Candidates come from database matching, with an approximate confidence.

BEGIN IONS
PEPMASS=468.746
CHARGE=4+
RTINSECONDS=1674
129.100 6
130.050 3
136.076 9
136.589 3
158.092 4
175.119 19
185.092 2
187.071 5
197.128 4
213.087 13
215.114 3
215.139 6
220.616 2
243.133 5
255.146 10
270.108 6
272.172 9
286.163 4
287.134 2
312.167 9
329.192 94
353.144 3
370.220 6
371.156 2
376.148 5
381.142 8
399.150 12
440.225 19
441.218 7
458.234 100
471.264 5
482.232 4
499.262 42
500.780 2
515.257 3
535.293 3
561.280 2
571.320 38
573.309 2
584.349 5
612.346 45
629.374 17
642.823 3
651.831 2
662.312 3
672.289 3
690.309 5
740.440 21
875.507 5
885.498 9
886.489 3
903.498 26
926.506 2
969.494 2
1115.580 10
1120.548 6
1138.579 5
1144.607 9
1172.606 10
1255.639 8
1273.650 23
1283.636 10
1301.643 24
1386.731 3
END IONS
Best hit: RVNEIKYPDGELEGPR (99%)
PTMs: none | Molecular formula: C81H130N24O27 | Theoretical neutral mass: 1870.9537 Da | Matched intensity: 85% | Backbone bonds with an ion: 13 of 15 | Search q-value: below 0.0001 | Protein: Uncharacterized protein (SMACR_00428, A0A8S8ZR55) | Neutral mass: 1870.955 Da | Order not shown by the fragments: R1-N3
Labelled peaks:
Imm-Y	136.076
y2^2+	136.589
y1-NH3	158.092
y1	175.119
int(PD-CO)	185.092
int(GE)	187.071
int(PD)	213.087
int(EI-CO)	215.139
y4-H2O^2+	220.616
int(EI)	243.133
y2-NH3	255.146
int(PDG)	270.108
y2	272.172
y5^2+	286.163
y3-NH3	312.167
y3	329.192
b3	370.220
int(YPD)	376.148
int(PDGE)	399.150
y4-H2O	440.225
y4	458.234
a4	471.264
b4-NH3	482.232
b4	499.262
b8^2+	500.780
b13^3+	515.257
y5	571.320
a5	584.349
b5	612.346
b6	740.440
a7	875.507
b7-H2O	885.498
b7	903.498
b9	1115.580
a10	1144.607
b10	1172.606
a11	1273.650
b11-H2O	1283.636
b11	1301.643

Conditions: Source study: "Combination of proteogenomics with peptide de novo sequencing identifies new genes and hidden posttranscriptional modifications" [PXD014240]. The sample was sourced from Sordaria macrospora. Proteins were subjected to digestion with trypsin.